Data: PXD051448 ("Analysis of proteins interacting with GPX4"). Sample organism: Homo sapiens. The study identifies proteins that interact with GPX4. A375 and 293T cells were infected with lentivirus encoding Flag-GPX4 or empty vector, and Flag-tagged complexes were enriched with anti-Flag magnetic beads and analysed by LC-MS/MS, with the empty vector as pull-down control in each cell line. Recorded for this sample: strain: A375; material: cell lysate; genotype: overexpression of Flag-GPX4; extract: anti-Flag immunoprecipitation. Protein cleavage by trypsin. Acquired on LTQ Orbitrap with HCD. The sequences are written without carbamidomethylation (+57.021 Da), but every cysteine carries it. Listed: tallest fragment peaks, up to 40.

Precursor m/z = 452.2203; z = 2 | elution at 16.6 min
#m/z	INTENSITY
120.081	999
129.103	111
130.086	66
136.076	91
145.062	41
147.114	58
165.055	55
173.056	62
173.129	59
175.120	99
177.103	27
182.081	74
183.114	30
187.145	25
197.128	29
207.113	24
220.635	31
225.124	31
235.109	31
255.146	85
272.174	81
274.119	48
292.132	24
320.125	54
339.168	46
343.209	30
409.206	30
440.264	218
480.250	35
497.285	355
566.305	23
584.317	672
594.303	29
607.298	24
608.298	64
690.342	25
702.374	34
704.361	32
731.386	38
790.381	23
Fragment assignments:
mz,ion
120.081,immonium F
584.317,y6
497.285,y5
440.264,y4
175.120,y1
255.146,y2-NH3
272.174,y2
173.056,b2
320.125,b3
145.062,a2
731.386,y7
220.635,y4++
235.109,FS internal
343.209,y3
207.113,FS-CO internal
292.132,a3
566.305,y6-H2O
Match: DGFSGPAPR (high, 99%)
Chemical formula: C39H58N12O13
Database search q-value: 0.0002